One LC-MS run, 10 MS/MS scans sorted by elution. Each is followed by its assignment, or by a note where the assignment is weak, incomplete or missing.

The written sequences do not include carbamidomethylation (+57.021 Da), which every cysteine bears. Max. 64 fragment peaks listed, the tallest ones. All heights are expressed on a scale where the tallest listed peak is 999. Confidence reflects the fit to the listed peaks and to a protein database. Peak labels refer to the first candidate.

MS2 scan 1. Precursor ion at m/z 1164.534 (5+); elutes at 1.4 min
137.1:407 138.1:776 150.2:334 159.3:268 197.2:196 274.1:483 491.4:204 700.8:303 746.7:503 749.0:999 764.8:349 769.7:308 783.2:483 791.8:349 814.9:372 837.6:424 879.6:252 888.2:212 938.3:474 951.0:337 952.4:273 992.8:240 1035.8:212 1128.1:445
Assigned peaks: nothing assigned
Ranking: no peptide assigned

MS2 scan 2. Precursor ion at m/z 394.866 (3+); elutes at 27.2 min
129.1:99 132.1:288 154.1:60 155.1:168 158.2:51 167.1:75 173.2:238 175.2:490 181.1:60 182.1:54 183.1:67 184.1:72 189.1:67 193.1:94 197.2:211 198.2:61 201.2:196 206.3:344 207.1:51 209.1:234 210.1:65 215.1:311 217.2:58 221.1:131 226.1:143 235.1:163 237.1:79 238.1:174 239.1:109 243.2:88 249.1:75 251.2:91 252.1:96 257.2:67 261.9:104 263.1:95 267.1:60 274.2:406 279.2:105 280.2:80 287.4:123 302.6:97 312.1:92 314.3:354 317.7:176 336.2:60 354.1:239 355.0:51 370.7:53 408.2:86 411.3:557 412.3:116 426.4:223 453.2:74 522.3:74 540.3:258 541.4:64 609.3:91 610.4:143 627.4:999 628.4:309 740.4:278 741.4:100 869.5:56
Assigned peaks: nothing assigned
Ranking: no peptide assigned

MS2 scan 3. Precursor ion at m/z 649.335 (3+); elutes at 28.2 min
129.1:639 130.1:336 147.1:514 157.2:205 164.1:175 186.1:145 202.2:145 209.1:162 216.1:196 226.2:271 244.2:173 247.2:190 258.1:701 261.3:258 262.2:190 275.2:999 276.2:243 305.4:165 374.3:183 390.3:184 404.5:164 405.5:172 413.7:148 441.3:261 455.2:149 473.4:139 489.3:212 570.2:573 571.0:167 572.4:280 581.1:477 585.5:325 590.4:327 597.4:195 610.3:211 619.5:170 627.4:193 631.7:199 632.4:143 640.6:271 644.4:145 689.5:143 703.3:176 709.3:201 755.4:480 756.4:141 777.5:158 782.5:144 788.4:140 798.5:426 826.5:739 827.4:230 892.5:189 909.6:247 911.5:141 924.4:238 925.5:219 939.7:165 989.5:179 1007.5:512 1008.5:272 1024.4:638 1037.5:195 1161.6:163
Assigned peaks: 147.1 is y1+ | 619.5 is y6+ | 777.5 is y8+ | 892.5 is y9+ | 1007.5 is y10+ | 441.3 is b4+ | 570.2 is b5+ | 627.4 is b6+ | 755.4 is b7+ | 826.5 is b8+ | 413.7 is b8++ | 585.5 is b11++ | 989.5 is y10-H2O+ | 610.3 is b6-NH3+ | 186.1 is a2+ | 129.1 is a1+ or y1-H2O+ | 756.4 is b7+ isotope | 827.4 is b8+ isotope | 1008.5 is y10+ isotope
Ranking: {"RGQVEGQAIDDGTSKVSAK": "99%"}
Elemental formula: C79H136N26O31; Intensity explained: 35%

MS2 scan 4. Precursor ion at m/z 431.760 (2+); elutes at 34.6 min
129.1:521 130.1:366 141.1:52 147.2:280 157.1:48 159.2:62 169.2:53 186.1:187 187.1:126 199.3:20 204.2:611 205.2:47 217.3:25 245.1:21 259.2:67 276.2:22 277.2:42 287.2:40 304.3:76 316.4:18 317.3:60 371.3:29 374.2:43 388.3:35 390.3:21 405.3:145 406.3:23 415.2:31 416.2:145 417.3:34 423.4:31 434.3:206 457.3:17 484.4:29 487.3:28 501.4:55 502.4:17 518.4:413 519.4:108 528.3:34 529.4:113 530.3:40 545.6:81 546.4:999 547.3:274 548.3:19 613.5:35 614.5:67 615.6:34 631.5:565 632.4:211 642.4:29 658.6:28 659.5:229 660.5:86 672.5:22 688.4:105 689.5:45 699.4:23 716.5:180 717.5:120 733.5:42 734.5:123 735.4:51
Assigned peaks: 147.2 is y1+ | 204.2 is y2+ | 317.3 is y3+ | 304.3 is b2+ | 546.4 is b4+ | 659.5 is b5+ | 716.5 is b6+ | 129.1 is y1-H2O+ | 186.1 is y2-H2O+ | 287.2 is b2-NH3+ | 415.2 is b3-H2O+ | 416.2 is b3-NH3+ | 528.3 is b4-H2O+ | 529.4 is b4-NH3+ | 642.4 is b5-NH3+ | 699.4 is b6-NH3+ | 276.2 is a2+ | 405.3 is a3+ | 688.4 is a6+ | 417.3 is b3-NH3+ isotope | 530.3 is b4-NH3+ isotope | 547.3 is b4+ isotope | 660.5 is b5+ isotope
Ranking: {"FRELLGK": "70%"}

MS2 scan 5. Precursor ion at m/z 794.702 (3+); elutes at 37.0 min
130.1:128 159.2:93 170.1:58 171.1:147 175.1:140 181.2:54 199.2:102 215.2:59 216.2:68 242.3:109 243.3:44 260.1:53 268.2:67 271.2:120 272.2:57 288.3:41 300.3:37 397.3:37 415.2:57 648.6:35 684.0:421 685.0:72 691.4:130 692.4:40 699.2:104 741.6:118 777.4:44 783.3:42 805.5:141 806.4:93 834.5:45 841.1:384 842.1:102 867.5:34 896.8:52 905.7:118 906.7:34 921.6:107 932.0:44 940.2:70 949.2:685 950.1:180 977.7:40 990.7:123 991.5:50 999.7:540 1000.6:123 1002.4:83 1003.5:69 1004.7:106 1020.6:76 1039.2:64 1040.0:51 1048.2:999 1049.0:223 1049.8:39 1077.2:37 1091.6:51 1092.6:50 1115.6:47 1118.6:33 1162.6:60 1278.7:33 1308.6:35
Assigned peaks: 175.1 is y1+ | 691.4 is y7+ | 648.6 is y12++ | 684.0 is y13++ | 741.6 is y14++ | 805.5 is y15++ | 841.1 is y16++ | 905.7 is y17++ | 949.2 is y18++ | 999.7 is y19++ | 1048.2 is y20++ | 699.2 is y20+++ | 288.3 is b2+ | 1004.7 is b19++ | 1040.0 is b20++ | 415.2 is y4-NH3+ | 1002.4 is y10-NH3+ | 1115.6 is y11-NH3+ | 1278.7 is y12-NH3+ | 990.7 is y19-H2O++ | 260.1 is a2+ | 159.2 is W immonium | 692.4 is y7+ isotope
Ranking: {"WTPTSEAQDAYIGRDSATGAER": "99%"}
Elemental formula: C100H152N30O38; Intensity explained: 61%

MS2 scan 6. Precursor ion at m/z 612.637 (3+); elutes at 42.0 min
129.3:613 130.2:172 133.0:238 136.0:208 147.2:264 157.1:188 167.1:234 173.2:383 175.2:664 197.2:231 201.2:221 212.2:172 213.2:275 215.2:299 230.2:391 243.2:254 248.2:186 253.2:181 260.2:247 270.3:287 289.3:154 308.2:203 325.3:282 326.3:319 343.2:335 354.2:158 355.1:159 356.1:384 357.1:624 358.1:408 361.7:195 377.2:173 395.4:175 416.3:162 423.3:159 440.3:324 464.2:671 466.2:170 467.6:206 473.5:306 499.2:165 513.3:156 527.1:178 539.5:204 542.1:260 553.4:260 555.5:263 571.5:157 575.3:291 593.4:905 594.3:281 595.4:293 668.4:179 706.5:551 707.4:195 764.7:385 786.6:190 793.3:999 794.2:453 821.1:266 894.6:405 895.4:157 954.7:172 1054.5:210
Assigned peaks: 175.2 is y1+ | 377.2 is y3+ | 464.2 is y4+ | 593.4 is y5+ | 706.5 is y6+ | 793.3 is y7+ | 894.6 is y8+ | 1054.5 is y9+ | 230.2 is b2+ | 343.2 is b3+ | 440.3 is b4+ | 555.5 is b5+ | 668.4 is b6+ | 157.1 is y1-H2O+ | 575.3 is y5-H2O+ | 212.2 is b2-H2O+ | 213.2 is b2-NH3+ | 325.3 is b3-H2O+ | 326.3 is b3-NH3+ | 423.3 is b4-NH3+ | 513.3 is b9-H2O++ | 594.3 is y5+ isotope | 707.4 is y6+ isotope | 794.2 is y7+ isotope | 895.4 is y8+ isotope
Ranking: {"TKLPDLNCTSIESAMR": "99%"}
Elemental formula: C75H130N22O27S2; Intensity explained: 48%

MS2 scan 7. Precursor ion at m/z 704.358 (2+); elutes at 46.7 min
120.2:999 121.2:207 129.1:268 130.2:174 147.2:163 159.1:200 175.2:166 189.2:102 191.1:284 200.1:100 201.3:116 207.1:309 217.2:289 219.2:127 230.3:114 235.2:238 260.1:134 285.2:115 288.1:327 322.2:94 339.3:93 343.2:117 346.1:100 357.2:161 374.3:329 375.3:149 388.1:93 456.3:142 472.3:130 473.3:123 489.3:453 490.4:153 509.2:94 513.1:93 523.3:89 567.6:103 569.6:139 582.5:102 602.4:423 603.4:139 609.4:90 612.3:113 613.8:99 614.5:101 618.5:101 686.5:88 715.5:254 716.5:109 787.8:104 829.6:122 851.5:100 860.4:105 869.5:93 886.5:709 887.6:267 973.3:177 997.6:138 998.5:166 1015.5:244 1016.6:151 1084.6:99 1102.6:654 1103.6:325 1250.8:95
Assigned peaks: 147.2 is y1+ | 260.1 is y2+ | 374.3 is y3+ | 489.3 is y4+ | 602.4 is y5+ | 715.5 is y6+ | 829.6 is y7+ | 886.5 is y8+ | 1015.5 is y9+ | 1102.6 is y10+ | 159.1 is b2+ | 129.1 is y1-H2O+ | 472.3 is y4-NH3+ | 869.5 is y8-NH3+ | 997.6 is y9-H2O+ | 998.5 is y9-NH3+ | 1084.6 is y10-H2O+ | 288.1 is b3-H2O+ | 120.2 is F immonium | 490.4 is y4+ isotope | 603.4 is y5+ isotope | 716.5 is y6+ isotope | 887.6 is y8+ isotope | 1016.6 is y9+ isotope | 1103.6 is y10+ isotope
Ranking: {"ASFSEGNLLDNLK": "99%"}
Elemental formula: C61H98N16O22; Intensity explained: 58%

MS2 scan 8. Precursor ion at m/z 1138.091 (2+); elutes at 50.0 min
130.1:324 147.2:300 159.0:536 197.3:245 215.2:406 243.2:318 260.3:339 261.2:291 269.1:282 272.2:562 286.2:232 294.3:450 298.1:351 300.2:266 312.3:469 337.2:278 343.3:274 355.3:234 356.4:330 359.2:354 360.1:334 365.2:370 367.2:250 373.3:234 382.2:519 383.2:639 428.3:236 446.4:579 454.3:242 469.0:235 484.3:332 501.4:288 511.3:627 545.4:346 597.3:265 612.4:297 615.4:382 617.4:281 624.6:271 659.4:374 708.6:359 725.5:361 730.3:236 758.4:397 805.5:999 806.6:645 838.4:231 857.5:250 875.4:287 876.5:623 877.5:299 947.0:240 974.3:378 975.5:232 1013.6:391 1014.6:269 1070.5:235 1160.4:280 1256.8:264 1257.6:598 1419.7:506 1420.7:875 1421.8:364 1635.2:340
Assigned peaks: 147.2 is y1+ | 260.3 is y2+ | 446.4 is y3+ | 545.4 is y4+ | 708.6 is y5+ | 805.5 is y6+ | 876.5 is y7+ | 1013.6 is y8+ | 1256.8 is y11+ | 1419.7 is y12+ | 243.2 is b2+ | 428.3 is y3-H2O+ | 312.3 is b3-H2O+ | 383.2 is b4-H2O+ | 454.3 is b5-H2O+ | 511.3 is b6-H2O+ | 624.6 is b7-H2O+ | 725.5 is b8-H2O+ | 838.4 is b9-H2O+ | 215.2 is a2+ | 373.3 is a4+ | 501.4 is a6+ | 159.0 is W immonium | 806.6 is y6+ isotope | 877.5 is y7+ isotope | 1014.6 is y8+ isotope
Ranking: {"ELSAAGLTIYGGEHAPYVWIK": "99%"}
Elemental formula: C107H159N25O30; Intensity explained: 46%

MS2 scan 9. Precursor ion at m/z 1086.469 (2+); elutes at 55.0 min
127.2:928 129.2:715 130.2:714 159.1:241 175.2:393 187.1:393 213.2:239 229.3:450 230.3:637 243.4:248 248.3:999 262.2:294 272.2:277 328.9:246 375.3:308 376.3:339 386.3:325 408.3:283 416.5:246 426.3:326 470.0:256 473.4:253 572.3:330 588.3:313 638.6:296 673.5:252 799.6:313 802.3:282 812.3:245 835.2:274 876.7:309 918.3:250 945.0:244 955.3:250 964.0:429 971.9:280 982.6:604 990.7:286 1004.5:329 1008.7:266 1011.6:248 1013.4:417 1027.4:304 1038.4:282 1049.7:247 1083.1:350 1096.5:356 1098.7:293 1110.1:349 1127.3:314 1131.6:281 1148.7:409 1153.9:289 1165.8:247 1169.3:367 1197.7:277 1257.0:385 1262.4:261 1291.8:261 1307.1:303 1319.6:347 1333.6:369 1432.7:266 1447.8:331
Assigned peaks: nothing assigned
Ranking: unassigned

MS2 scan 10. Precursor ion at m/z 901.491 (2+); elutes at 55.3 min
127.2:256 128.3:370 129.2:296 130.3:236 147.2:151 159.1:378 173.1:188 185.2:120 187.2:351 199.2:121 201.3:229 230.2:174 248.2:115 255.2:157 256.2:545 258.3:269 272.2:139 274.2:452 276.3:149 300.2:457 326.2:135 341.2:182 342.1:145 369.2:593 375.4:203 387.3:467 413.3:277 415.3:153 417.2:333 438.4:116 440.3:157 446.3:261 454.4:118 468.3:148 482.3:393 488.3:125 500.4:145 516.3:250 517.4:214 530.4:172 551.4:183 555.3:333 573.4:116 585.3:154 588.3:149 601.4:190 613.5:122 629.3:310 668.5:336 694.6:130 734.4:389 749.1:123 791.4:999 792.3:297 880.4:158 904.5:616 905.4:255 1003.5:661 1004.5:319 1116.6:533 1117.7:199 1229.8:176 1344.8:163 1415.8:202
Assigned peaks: 147.2 is y1+ | 276.3 is y2+ | 446.3 is y4+ | 734.4 is y7+ | 791.4 is y8+ | 904.5 is y9+ | 1003.5 is y10+ | 1116.6 is y11+ | 1229.8 is y12+ | 1344.8 is y13+ | 1415.8 is y14+ | 187.2 is b2+ | 274.2 is b3+ | 387.3 is b4+ | 573.4 is b6+ | 500.4 is y5-NH3+ | 256.2 is b3-H2O+ | 369.2 is b4-H2O+ | 440.3 is b5-H2O+ | 555.3 is b6-H2O+ | 668.5 is b7-H2O+ | 159.1 is a2+ | 792.3 is y8+ isotope | 905.4 is y9+ isotope | 1004.5 is y10+ isotope | 1117.7 is y11+ isotope
Ranking: {"SVSIADLIVLGGCAAVEK": "99%"}
Elemental formula: C78H136N20O26S; Intensity explained: 55%

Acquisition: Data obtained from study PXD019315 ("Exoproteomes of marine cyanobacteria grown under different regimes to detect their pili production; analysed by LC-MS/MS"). Biological source: Synechococcus sp. Culture supernatants filtered (0.22 µm) and TCA-precipitated; cell pellets in LDS buffer; short SDS-PAGE, in-gel trypsin digestion; nanoLC (Ultimate 3000) Orbitrap Fusion MS/MS; MaxQuant LFQ. Recorded for this sample: strain: WH7803; genotype: wild type; medium: ASW medium. The protease used was trypsin. Tandem mass spectra were obtained on Orbitrap Fusion by means of HCD fragmentation. Fragment tolerance: 0.5 m/z.